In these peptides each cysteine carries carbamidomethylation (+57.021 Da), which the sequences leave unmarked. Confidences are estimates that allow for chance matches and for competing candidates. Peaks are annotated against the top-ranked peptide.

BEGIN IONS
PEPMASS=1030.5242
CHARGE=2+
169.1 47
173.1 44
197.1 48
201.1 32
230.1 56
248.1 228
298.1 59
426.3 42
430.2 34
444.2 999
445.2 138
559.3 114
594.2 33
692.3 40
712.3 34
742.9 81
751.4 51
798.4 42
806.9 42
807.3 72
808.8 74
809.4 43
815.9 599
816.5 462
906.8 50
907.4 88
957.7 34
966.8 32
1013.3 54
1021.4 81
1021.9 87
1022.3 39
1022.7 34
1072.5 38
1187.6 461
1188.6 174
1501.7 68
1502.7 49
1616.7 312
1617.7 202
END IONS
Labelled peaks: a2 = 173.1, b2 = 201.1, y2-H2O = 230.1, y2 = 248.1, b3-NH3 = 298.1, y4-H2O = 426.3, b4 = 430.2, y4 = 444.2, y4 M+1 = 445.2, y5 = 559.3, b13-NH3++ or b13-H2O++ = 742.9, b13++ = 751.4, b7 = 798.4, y14-H2O++ = 806.9, b14++ = 808.8, y14++ = 815.9, b16++ = 907.4, b9 = 1013.3, precursor-H2O++ = 1021.4, b13 = 1501.7, b13 M+1 = 1502.7, b14 = 1616.7, b14 M+1 = 1617.7
ID: SLNDPRDSQKNFVDPVTK [fairly confident]
Modifications: none; Chemical formula: C88H142N26O31; Theoretical neutral mass: 2059.0334 Da; Precursor error: +0.2 ppm; Explained intensity: 67%; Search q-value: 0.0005; Protein's organism: Homo sapiens; Observed mass: 2059.034 Da; Stretches of unproven order: S1-L2, N3-D4, P5-D7, S8-Q9, K10-V13, P15-V16, T17-K18

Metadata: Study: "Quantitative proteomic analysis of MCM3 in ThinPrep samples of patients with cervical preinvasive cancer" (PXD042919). The sample was prepared from Homo sapiens. Proteins were digested with trypsin. Fragment masses are of low resolution, good to about 0.5 m/z.